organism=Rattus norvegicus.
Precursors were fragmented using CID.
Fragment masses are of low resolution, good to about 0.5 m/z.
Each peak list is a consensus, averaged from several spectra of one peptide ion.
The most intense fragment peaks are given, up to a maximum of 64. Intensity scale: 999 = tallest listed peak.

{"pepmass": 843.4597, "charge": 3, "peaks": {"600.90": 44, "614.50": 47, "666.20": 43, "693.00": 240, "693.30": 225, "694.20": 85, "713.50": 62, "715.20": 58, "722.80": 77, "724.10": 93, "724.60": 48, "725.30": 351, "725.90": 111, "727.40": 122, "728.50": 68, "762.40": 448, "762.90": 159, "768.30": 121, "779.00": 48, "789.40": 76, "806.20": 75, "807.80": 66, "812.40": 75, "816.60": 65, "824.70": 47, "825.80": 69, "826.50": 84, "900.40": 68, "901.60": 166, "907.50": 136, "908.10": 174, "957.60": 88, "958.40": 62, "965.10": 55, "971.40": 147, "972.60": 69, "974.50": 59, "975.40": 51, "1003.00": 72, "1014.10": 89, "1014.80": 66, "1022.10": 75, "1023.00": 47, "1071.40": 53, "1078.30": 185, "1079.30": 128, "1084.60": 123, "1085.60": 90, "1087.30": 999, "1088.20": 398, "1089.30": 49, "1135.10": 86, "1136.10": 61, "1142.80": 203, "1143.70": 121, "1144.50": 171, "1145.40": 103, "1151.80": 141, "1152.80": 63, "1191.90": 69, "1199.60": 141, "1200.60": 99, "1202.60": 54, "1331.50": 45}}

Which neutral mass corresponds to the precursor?
2527.357 Da. Working: subtract the proton mass 1.00728 from the m/z, then multiply by 3.

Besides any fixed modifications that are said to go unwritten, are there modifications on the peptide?
Modifications to report: none.

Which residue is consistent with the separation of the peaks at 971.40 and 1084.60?
The distance between the peaks is 113.20, which fits the residue mass of leucine or isoleucine (L/I), 113.08.

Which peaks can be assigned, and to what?
614.50 y5, 727.40 y6 +L, 971.40 y8 +ED, 1084.60 y9 +L, 1199.60 y10 +D, 693.00 y12++ +GK, 907.50 y15++ +KWD, 965.10 y16++ +D, 1087.30 y18++ +PF, 725.30 y18+++, 1151.80 y19++ +E, 768.30 y19+++, 715.20 b6, 1144.50 b9 +KWD, 722.80 b12++ +GKD, 901.60 b15++ +LED, 1022.10 b17++ +LQ, 1135.10 b19++ +IL, 728.50 y6 isotope, 972.60 y8 isotope, 1085.60 y9 isotope, 1145.40 b9 isotope, 1200.60 y10 isotope

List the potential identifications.
LLEPFDKWDGKDLEDLQILIK
P(correct): 0.99
Other contenders: nothing close

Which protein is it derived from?
Aconitate hydratase, mitochondrial (Aco2, Q9ER34), residues 567 to 587.

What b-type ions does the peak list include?
b6, b9, b12, b15, b17 and b19.